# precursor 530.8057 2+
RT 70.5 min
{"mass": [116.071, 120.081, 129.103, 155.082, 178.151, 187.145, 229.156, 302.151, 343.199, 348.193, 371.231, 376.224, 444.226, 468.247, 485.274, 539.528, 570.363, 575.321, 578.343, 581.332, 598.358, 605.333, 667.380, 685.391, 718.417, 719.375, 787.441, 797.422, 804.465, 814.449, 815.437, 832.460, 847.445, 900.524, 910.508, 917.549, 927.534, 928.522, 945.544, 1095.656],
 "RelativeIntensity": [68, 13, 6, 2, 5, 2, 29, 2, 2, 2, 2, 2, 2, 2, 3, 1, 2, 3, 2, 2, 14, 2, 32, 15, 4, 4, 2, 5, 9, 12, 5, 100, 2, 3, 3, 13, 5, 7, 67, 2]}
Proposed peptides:
1. KEINISFIP - 99%
Formula: C50H81N11O14; Intensity explained: 89%; Backbone bonds with an ion: 6 of 8; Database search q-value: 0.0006; Protein match: Syntaxin-binding protein 3 (STXBP3, O00186); Measured neutral mass: 1059.597 Da; Residues whose order the peaks leave open: K1-I3
Peak identities: 116.07 y1; 229.16 y2; 376.22 y3; 371.23 b3; 485.27 b4; 598.36 b5; 685.39 b6; 343.20 b6++; 832.46 b7; 945.54 b8; 468.25 b4-NH3; 581.33 b5-NH3; 667.38 b6-H2O; 814.45 b7-H2O; 815.44 b7-NH3; 927.53 b8-H2O; 928.52 b8-NH3; 570.36 a5; 804.47 a7; 917.55 a8; 348.19 internal ISF; 120.08 F immonium

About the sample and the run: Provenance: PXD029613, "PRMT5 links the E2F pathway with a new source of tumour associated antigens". This sample is of Homo sapiens origin. Experimental condition: strain: HCT116; material: colon cancer cells. Was there a digestion step? No, the peptides were measured without protease treatment. Mass spectrometer: Orbitrap Fusion Lumos.